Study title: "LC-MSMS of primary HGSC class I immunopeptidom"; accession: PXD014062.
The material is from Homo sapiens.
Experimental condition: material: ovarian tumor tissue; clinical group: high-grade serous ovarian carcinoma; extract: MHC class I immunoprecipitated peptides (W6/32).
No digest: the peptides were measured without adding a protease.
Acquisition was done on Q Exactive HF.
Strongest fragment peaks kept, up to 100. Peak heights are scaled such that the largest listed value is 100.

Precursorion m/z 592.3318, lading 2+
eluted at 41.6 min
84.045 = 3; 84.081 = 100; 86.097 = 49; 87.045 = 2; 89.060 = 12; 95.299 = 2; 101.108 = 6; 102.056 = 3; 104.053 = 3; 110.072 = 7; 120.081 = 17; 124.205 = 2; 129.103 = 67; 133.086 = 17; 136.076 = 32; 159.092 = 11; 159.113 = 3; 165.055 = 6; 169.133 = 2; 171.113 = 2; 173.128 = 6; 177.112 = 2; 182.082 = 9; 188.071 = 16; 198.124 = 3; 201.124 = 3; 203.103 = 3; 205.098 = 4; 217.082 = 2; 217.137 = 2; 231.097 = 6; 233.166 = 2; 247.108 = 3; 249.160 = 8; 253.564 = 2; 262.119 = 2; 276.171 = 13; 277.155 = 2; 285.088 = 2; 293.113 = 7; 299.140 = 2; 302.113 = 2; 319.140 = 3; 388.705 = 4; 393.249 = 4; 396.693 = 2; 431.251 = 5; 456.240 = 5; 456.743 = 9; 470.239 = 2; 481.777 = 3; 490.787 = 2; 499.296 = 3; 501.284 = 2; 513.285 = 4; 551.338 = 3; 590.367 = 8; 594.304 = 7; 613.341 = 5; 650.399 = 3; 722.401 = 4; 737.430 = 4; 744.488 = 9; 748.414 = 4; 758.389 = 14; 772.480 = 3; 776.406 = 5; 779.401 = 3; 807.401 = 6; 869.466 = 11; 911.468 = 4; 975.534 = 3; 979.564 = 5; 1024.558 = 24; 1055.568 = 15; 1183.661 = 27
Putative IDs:
* KSVFKKFNW | good
Modifications: none
Calculated monoisotopic mass: 1182.6550 Da
Intensity explained: 34%
Cleavages seen: 6 of 8
Protein: SWI/SNF-related matrix-associated actin-dependent regulator of chromatin subfamily A member 5 (SMARCA5, O60264)
Species: Homo sapiens
Measured neutral mass: 1182.649 Da
Residues the ladder does not order: S2-V3, K6-F7
Interpreted peaks: 84.081 (immonium K-NH3); 1183.661 (prec); 120.081 (immonium F); 1055.568 (y8); 159.092 (immonium W); 869.466 (y6); 590.367 (b5); 594.304 (y4); 101.108 (a1); 979.564 (b8); 722.401 (y5); 205.098 (y1); 198.124 (b2-H2O); 481.777 (b8-NH3^2+); 319.140 (y2); 302.113 (y2-NH3)